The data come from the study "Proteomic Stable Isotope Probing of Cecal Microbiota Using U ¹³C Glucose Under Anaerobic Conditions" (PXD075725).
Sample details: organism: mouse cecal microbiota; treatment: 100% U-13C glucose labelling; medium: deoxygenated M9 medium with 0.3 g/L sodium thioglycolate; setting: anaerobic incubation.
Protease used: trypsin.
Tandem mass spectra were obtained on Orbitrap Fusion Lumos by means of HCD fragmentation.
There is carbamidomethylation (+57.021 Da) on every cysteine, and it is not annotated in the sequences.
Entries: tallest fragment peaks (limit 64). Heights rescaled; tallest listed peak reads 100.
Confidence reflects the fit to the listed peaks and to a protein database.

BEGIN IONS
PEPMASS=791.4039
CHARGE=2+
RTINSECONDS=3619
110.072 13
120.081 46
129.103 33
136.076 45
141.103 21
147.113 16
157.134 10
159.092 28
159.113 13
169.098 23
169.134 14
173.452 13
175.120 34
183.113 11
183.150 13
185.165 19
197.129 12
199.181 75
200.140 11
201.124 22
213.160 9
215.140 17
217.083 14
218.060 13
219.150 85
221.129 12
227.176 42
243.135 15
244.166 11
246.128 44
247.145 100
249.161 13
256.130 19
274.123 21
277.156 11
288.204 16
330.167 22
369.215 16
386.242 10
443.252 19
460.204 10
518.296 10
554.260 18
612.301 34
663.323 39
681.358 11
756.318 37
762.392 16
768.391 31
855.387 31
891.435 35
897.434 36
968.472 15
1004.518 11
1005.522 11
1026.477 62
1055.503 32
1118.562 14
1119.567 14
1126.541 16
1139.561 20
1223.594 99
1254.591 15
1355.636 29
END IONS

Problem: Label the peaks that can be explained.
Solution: 175.12 is y1 +R; 288.20 is y2 +L; 518.30 is y4 +TE; 681.36 is y5 +Y; 768.39 is y6 +S; 897.43 is y7 +E; 1026.48 is y8 +E; 1139.56 is y9 +I; 1254.59 is y10 +D; 1355.64 is y11 +T; 227.18 is b2 +LL; 443.25 is b4 +TD; 199.18 is a2; 330.17 is LTD internal; 136.08 is immonium Y

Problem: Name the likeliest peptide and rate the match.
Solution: LLTDIEESYTELR
Confidence: near certain

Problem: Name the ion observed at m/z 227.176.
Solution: The peak at m/z 227.176 comes from b2, that is, the first 2 residues (LL), charge 1+.

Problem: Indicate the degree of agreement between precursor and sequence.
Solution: The error is -0.1 ppm, given a calculated m/z of 791.4040.

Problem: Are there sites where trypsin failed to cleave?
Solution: There are none.

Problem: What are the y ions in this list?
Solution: y1, y2, y4, y5, y6, y7, y8, y9, y10 and y11.